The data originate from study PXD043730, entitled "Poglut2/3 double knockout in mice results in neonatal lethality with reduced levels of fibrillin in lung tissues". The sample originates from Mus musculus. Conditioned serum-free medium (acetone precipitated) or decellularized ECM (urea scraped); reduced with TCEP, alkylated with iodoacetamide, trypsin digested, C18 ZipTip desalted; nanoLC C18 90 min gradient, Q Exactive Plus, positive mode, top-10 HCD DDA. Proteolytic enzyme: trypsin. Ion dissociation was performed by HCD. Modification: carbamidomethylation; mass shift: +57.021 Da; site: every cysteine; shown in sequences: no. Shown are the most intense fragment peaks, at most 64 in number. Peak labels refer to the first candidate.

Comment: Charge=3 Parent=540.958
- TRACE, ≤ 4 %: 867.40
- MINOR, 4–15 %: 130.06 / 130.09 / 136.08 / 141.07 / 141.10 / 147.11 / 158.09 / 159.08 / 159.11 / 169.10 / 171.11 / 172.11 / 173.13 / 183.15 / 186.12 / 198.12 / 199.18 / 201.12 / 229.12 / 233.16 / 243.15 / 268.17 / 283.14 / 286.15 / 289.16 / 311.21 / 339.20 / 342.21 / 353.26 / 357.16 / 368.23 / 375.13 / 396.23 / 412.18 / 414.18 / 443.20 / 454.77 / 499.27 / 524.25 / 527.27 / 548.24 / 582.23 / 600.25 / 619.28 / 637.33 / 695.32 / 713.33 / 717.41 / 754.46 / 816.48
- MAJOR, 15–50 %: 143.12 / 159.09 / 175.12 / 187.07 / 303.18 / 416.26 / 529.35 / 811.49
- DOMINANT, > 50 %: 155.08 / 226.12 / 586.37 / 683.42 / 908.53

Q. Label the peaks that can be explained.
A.
y1 +R 175.12
y3 +GA 303.18
y4 +I 416.26
y5 +L 529.35
y6 +G 586.37
y7 +P 683.42
y7(2+) 342.21
y8 +A 754.46
y9 +G 811.49
y10 +P 908.53
y10(2+) 454.77
b2 +GE 187.07
b4 +MG 375.13
b7 +PAG 600.25
b8 +I 713.33
b10 +PG 867.40
y1-NH3 158.09
y3-NH3 286.15
b7-H2O 582.23
b8-H2O 695.32
a2 159.08
int. PA-CO 141.10
int. GI-CO 143.12
int. GP 155.08
int. PA 169.10
int. GI 171.11
int. GPA 226.12
int. GIP 268.17
int. GPAG 283.14
int. PAGI 339.20
int. MGPA 357.16

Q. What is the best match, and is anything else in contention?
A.
1. GEMGPAGIPGAPGLIGAR	confident

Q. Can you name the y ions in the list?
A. y1, y3, y4, y5, y6, y7, y8, y9 and y10.